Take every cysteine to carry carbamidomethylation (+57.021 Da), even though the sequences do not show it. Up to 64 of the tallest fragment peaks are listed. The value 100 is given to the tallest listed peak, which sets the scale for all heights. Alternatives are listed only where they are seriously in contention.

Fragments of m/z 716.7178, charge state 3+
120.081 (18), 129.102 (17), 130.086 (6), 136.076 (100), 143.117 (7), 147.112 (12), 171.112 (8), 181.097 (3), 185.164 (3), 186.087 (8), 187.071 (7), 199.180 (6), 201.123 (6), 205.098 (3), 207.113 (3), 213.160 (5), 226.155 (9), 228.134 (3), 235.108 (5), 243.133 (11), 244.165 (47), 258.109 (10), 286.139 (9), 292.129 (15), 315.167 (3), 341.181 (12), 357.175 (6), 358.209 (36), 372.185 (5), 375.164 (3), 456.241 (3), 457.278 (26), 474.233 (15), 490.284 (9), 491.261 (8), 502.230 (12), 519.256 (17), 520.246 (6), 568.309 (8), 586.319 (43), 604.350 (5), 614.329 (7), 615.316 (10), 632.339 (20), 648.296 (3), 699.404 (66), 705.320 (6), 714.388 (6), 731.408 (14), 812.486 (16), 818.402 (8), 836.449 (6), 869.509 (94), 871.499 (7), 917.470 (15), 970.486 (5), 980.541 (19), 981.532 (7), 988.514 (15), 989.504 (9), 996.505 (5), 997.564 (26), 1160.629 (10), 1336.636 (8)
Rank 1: FGSNLIVADAYQGLLEVNPK (firm)
Mods: none | Backbone bonds with an ion: 16 of 19 | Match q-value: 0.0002
Fragment assignments:
ion	m/z
Y immonium	136.08
y8	869.51
y6	699.40
y2	244.17
y5	586.32
y3	358.21
y9	997.56
y4	457.28
b6	632.34
y9-NH3	980.54
F immonium	120.08
b5	519.26
y1-H2O	129.10
y7	812.49
b3	292.13
b10	988.51
b9	917.47
b7	731.41
y1	147.11
b5-NH3	502.23
y3-NH3	341.18
int(LE)	243.13
int(ADA)	258.11
y10	1160.63
b6-NH3	615.32
y9-H2O 2+	490.28
int(VAD)	286.14
y2-H2O	226.16
int(VA)	171.11
y5-H2O	568.31
a5	491.26
int(QG)	186.09
int(AD)	187.07
int(VA-CO)	143.12
b6-H2O	614.33
b7-NH3	714.39
y1-NH3	130.09
int(VADA)	357.18
int(IV)	213.16
int(GSNL)	372.19
int(AY)	235.11
int(IV-CO)	185.16
int(SNL)	315.17
b2	205.10
int(NL)	228.13
int(AY-CO)	207.11

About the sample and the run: The peptides result from digestion with trypsin. Fragmentation mode: HCD.